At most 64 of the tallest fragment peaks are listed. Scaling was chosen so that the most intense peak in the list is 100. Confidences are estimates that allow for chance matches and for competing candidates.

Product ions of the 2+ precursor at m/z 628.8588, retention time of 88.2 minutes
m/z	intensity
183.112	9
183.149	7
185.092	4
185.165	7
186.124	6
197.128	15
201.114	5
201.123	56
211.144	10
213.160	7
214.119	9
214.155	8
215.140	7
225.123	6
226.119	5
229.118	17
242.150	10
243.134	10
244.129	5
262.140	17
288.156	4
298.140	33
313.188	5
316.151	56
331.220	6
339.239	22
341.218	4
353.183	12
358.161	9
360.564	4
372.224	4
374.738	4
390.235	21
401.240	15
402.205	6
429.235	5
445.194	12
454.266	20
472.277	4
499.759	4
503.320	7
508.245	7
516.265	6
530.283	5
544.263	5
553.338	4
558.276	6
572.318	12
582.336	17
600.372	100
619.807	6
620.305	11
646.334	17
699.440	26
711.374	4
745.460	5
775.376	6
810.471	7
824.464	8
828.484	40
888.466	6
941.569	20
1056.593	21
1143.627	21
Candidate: LSDIEVPLKDK
Confidence: very strong
Mods: none
Molecular formula: C56H97N13O19
Calculated mass: 1255.7024 Da
Error: +0.5 ppm
Share of listed intensity explained: 75%
Bonds covered: 9 of 10
Protein's organism: Chlorobaculum tepidum
Residues the ladder does not order: D10-K11
Assignments:
183.112	9	b2-H2O
183.149	7	int PL-CO
185.092	4	unassigned
185.165	7	unassigned
186.124	6	unassigned
197.128	15	int VP
201.114	5	unassigned
201.123	56	b2
211.144	10	int PL
213.160	7	unassigned
214.119	9	unassigned
214.155	8	unassigned
215.140	7	int IE-CO
225.123	6	int IE-H2O
226.119	5	unassigned
229.118	17	int DI
242.150	10	unassigned
243.134	10	int IE
244.129	5	y2-H2O
262.140	17	y2
288.156	4	a3
298.140	33	b3-H2O
313.188	5	unassigned
316.151	56	b3
331.220	6	unassigned
339.239	22	int PLK
341.218	4	y6-H2O 2+
353.183	12	unassigned
358.161	9	int DIE
360.564	4	unassigned
372.224	4	y3-H2O
374.738	4	unassigned
390.235	21	y3
401.240	15	a4
402.205	6	unassigned
429.235	5	b4
445.194	12	int SDIE
454.266	20	int PLKD
472.277	4	unassigned
499.759	4	unassigned
503.320	7	y4
508.245	7	unassigned
516.265	6	unassigned
530.283	5	a5
544.263	5	unassigned
553.338	4	unassigned
558.276	6	b5
572.318	12	y10 2+
582.336	17	unassigned
600.372	100	y5
619.807	6	unassigned
620.305	11	unassigned
646.334	17	unassigned
699.440	26	y6
711.374	4	unassigned
745.460	5	unassigned
775.376	6	unassigned
810.471	7	y7-H2O
824.464	8	unassigned
828.484	40	y7
888.466	6	unassigned
941.569	20	y8
1056.593	21	y9
1143.627	21	y10

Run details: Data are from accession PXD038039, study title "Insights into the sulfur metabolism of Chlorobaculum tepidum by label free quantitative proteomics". The sample was sourced from Chlorobaculum tepidum TLS. Recorded for this sample: material: whole cell lysate; time: 20 hours post incubation. Peptides were generated by digestion with trypsin. Precursor fragmentation: HCD.